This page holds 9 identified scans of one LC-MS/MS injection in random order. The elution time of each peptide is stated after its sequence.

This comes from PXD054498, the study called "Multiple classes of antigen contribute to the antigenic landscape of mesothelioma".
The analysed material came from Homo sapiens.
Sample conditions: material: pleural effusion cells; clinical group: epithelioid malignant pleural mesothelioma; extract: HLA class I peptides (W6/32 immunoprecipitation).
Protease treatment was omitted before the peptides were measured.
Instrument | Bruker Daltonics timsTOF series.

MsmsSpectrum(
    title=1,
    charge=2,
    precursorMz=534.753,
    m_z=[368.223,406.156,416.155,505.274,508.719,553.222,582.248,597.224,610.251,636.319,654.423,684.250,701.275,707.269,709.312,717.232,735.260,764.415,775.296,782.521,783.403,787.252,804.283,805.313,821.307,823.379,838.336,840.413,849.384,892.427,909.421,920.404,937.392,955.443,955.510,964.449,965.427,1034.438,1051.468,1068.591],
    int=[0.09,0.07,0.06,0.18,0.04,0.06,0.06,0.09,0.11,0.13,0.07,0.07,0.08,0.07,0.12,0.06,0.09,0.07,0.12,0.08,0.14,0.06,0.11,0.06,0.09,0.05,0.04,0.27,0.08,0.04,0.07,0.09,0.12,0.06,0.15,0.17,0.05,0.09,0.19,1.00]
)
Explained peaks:
| m/z | ion |
|---|---|
| 368.22 | y3 |
| 505.27 | y4 |
| 636.32 | y5 |
| 783.40 | y6 |
| 840.41 | y7 |
| 701.28 | b6 |
| 838.34 | b7 |
| 937.39 | b8 |
| 416.16 | b4-NH3 |
| 684.25 | b6-NH3 |
| 821.31 | b7-NH3 |
| 920.40 | b8-NH3 |
| 406.16 | internal MHH |
| 553.22 | internal FMHH |
Candidate: NNGFMHHVL (confidence 99%)
RT (min): 23.2

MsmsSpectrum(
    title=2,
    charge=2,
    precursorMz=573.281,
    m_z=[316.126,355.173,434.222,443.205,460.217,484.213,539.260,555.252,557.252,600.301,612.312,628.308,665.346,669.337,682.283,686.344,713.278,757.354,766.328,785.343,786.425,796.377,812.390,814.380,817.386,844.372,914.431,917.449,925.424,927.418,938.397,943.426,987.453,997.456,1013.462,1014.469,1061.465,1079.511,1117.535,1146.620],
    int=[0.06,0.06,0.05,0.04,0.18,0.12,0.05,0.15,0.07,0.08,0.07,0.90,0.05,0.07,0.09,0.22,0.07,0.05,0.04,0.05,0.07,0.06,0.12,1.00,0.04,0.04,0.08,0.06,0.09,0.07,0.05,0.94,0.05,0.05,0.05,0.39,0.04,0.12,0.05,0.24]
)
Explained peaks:
| m/z | ion |
|---|---|
| 686.34 | y6 |
| 460.22 | b4 |
| 628.31 | b6 |
| 814.38 | b7 |
| 943.43 | b8 |
| 1014.47 | b9 |
| 539.26 | b5-H2O |
| 796.38 | b7-H2O |
| 925.42 | b8-H2O |
| 316.13 | internal WE |
| 355.17 | internal PAW |
| 484.21 | internal PAWE |
| 555.25 | internal PAWEA |
Candidate: KEMAPAWEAL (confidence 99%)
RT (min): 35.4

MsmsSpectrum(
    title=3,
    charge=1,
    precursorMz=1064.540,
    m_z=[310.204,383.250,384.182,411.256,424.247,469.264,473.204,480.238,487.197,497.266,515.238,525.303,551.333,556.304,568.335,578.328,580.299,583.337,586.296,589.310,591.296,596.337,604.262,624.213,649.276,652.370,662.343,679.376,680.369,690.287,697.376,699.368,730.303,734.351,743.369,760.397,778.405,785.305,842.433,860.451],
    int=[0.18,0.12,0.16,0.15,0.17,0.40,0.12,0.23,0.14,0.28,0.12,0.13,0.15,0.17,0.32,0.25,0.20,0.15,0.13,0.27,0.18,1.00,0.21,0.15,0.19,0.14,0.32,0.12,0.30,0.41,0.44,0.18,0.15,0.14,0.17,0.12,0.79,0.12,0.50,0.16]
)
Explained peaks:
| m/z | ion |
|---|---|
| 778.41 | y6 |
| 384.18 | b4 |
| 497.27 | b5 |
| 596.34 | b6 |
| 697.38 | b7 |
| 860.45 | b8 |
| 760.40 | y6-H2O |
| 480.24 | b5-NH3 |
| 578.33 | b6-H2O |
| 679.38 | b7-H2O |
| 680.37 | b7-NH3 |
| 842.43 | b8-H2O |
| 469.26 | a5 |
| 568.34 | a6 |
| 310.20 | internal PLV |
| 411.26 | internal PLVT |
| 424.25 | internal NPLV |
Candidate: ATNPLVTYW (confidence 99%)
RT (min): 48.8

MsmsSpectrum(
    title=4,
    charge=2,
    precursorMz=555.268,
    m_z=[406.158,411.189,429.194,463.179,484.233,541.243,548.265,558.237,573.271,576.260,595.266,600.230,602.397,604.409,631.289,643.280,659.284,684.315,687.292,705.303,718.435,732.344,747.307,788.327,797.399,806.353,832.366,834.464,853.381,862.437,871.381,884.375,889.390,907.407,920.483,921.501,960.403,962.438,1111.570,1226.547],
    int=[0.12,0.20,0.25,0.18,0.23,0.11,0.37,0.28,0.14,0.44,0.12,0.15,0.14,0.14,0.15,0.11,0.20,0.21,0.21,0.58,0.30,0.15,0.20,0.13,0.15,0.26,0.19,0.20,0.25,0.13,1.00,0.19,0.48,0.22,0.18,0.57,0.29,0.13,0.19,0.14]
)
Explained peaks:
| m/z | ion |
|---|---|
| 406.16 | b3 |
| 463.18 | b4 |
| 576.26 | b5 |
| 705.30 | b6 |
| 806.35 | b7 |
| 907.41 | b8 |
| 687.29 | b6-H2O |
| 788.33 | b7-H2O |
| 889.39 | b8-H2O |
| 548.27 | a5 |
| 429.19 | internal EEGL |
Candidate: FEEGLETTAL (confidence 99%)
RT (min): 34.6

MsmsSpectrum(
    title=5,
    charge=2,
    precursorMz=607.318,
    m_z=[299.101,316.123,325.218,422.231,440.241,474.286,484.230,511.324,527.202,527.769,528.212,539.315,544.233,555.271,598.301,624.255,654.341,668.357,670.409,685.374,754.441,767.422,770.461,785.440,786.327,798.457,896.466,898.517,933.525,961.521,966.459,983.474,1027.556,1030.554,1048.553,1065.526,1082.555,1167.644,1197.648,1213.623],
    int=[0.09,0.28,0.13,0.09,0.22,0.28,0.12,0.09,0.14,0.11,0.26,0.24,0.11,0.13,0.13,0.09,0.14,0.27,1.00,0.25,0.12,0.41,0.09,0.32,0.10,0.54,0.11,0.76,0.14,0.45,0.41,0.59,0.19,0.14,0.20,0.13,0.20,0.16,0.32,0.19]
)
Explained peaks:
| m/z | ion |
|---|---|
| 474.29 | y4 |
| 670.41 | y6 |
| 785.44 | y7 |
| 898.52 | y8 |
| 1027.56 | y9 |
| 316.12 | b2 |
| 544.23 | b4 |
| 983.47 | b8 |
| 1082.56 | b9 |
| 767.42 | y7-H2O |
| 966.46 | b8-NH3 |
| 1065.53 | b9-NH3 |
| 1213.62 | precursor |
| 325.22 | internal PVK |
| 440.24 | internal DPVK |
| 539.32 | internal PVKDV |
Candidate: WELDPVKDVL (confidence 99%)
RT (min): 50.1

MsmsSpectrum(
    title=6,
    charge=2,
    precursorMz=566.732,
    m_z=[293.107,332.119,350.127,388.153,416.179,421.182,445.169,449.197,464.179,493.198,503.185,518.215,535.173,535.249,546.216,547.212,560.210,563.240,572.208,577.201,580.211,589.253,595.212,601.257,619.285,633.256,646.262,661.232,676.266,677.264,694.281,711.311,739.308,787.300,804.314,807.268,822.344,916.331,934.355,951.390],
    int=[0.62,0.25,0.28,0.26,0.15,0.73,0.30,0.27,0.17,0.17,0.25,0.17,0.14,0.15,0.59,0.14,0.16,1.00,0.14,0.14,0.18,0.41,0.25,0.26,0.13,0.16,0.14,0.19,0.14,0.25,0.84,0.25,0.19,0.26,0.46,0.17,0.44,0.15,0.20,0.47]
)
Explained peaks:
| m/z | ion |
|---|---|
| 350.13 | b3 |
| 449.20 | b4 |
| 563.24 | b5 |
| 694.28 | b6 |
| 822.34 | b7 |
| 951.39 | b8 |
| 293.11 | y2-H2O |
| 421.18 | y3-H2O |
| 332.12 | b3-H2O |
| 546.22 | b5-NH3 |
| 676.27 | b6-H2O |
| 677.26 | b6-NH3 |
| 804.31 | b7-H2O |
| 934.36 | b8-NH3 |
| 535.25 | a5 |
| 416.18 | internal SDVN |
| 503.19 | internal NMQE |
| 547.21 | b5-NH3 iso1 |
Candidate: FSDVNMQEY (confidence 99%)
RT (min): 24.6

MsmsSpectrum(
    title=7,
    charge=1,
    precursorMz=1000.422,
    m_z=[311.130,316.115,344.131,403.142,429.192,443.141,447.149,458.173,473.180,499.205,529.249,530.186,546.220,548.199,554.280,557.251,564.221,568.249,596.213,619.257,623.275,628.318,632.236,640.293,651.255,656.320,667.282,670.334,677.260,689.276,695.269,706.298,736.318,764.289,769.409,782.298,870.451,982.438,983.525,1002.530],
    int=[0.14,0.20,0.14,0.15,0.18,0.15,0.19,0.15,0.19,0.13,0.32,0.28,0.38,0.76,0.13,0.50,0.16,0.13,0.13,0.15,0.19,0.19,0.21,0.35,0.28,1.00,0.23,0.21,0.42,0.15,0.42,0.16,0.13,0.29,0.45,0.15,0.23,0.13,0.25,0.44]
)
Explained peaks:
| m/z | ion |
|---|---|
| 554.28 | y5 |
| 316.12 | b3 |
| 447.15 | b4 |
| 548.20 | b5 |
| 695.27 | b6 |
| 782.30 | b7 |
| 530.19 | b5-H2O |
| 677.26 | b6-H2O |
| 764.29 | b7-H2O |
| 667.28 | a6 |
Candidate: GEEMTFSSL (confidence 99%)
RT (min): 37.3

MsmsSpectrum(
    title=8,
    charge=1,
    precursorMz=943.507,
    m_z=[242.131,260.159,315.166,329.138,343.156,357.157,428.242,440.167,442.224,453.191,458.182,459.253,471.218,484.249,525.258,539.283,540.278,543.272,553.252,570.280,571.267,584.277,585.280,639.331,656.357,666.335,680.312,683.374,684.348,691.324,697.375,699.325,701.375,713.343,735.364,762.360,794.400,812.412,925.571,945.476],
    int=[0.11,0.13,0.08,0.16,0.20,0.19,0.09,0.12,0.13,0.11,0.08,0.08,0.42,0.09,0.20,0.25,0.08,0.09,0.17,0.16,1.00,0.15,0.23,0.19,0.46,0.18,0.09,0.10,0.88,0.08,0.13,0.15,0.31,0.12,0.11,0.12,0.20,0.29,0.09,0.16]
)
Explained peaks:
| m/z | ion |
|---|---|
| 260.16 | y2 |
| 701.38 | y7 |
| 571.27 | b6 |
| 684.35 | b7 |
| 812.41 | b8 |
| 585.28 | y6-NH3 |
| 683.37 | y7-H2O |
| 553.25 | b6-H2O |
| 666.34 | b7-H2O |
| 794.40 | b8-H2O |
| 543.27 | a6 |
| 656.36 | a7 |
| 329.14 | internal VGGD |
| 343.16 | internal EVGG |
Candidate: LEVGGDIQL (confidence 90%) or IENEVVQI (confidence 5%)
More than one sequence is compatible with the scan.
RT (min): 41.3

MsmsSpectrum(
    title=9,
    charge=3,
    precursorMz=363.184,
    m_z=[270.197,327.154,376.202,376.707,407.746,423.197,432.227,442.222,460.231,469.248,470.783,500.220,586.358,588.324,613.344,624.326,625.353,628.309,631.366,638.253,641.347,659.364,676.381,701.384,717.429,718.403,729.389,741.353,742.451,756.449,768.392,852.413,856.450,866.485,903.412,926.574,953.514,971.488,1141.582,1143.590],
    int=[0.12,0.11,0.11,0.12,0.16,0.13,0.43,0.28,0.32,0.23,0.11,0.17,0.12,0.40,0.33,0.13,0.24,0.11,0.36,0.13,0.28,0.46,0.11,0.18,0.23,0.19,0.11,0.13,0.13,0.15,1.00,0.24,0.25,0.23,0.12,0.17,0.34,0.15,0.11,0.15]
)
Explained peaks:
| m/z | ion |
|---|---|
| 500.22 | y4 |
| 628.31 | y5 |
| 270.20 | b2 |
| 460.23 | b4 |
| 588.32 | b5 |
| 659.36 | b6 |
| 442.22 | b8 2+ |
| 641.35 | b6-H2O |
| 631.37 | a6 |
| 432.23 | internal ICSK |
Candidate: RICSKAHSW (confidence 99%)
RT (min): 10.2